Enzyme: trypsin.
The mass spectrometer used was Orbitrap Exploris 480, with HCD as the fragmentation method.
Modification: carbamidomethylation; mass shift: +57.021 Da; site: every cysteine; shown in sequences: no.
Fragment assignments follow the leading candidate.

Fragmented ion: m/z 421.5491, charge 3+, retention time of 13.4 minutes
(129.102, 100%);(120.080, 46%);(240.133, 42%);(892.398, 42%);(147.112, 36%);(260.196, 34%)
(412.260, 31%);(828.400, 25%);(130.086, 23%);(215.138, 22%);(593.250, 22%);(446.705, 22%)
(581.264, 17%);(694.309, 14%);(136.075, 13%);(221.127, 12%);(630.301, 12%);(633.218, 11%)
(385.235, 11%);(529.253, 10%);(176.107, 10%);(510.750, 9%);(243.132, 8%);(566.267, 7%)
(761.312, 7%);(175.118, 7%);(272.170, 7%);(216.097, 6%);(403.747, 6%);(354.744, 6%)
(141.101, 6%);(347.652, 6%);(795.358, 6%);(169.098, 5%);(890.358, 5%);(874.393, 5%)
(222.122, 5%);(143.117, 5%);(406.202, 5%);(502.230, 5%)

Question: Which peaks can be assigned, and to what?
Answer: {"129.102": "y1-H2O", "130.086": "y1-NH3", "147.112": "y1", "215.138": "a2", "243.132": "b2", "260.196": "y2", "446.705": "y8²⁺", "502.230": "b9²⁺", "510.750": "y9²⁺", "566.267": "y10-H2O²⁺", "633.218": "internal PASM[Oxidation]DD", "795.358": "y7", "828.400": "y8-CH4SO", "874.393": "y8-H2O", "892.398": "y8"}

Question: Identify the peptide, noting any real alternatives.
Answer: LEKPASM[Oxidation]DDIK, probability 0.98

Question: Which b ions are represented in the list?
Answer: b2 and b9.

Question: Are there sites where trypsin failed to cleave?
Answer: No.

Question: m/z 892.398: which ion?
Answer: Peak m/z 892.398 -> y8: the last 8 residues (PASMDDIK), charge 1+.

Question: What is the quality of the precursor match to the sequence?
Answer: The calculated m/z is 421.5481, so the error is +2.4 ppm.